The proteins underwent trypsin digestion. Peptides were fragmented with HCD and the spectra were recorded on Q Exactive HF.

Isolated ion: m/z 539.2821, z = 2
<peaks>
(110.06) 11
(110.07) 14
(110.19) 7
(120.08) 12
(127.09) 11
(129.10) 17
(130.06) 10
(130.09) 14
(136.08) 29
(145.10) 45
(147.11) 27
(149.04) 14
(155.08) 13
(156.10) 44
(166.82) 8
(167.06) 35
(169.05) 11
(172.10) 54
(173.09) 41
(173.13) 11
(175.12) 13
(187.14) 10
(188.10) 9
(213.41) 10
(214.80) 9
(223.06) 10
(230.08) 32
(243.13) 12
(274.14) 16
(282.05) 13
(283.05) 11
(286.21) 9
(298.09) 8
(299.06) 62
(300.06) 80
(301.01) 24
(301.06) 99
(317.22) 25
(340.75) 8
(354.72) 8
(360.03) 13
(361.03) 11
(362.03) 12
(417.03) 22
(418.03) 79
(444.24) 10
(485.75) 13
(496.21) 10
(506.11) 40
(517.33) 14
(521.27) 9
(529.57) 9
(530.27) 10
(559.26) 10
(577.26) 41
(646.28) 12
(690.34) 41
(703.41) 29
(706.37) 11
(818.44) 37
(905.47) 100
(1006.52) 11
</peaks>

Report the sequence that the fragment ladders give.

The neutral mass of the precursor (m/z 539.2821, 2+) is 1076.550 Da.

Beginning at water plus a proton (19.018), read the y ions from the C-terminus:
y1 147.11: +128.09 = K
y3 317.22: +170.11 = possibly A + V, or G + L/I (order not shown)
y ion 517.33: +200.11 = possibly L/I + S, or T + V (order not shown)
y ion 703.41: +186.08 = W
y ion 818.44: +115.03 = D
y ion 905.47: +87.03 = S
y ion 1006.52: +101.05 = T
Last y ion to MH+: 71.04 = A

Combined: ATSDW<200.11><170.11>K. These steps give only the mass of each gap.

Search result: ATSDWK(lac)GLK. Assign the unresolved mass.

200.11 = K(lac) (calculated 200.116)
170.11 = GL (calculated 170.106)
Calculated mass 1076.550 Da; observed 1076.550 Da.

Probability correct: 0.90
Assignments:
  129.10 y1-H2O
  130.09 y1-NH3
  145.10 a2
  147.11 y1
  155.08 b2-H2O
  173.09 b2
  317.22 y3
  444.24 y7-H2O^2+
  517.33 y4
  530.27 precursor-H2O^2+
  703.41 y5
  818.44 y6
  905.47 y7
  1006.52 y8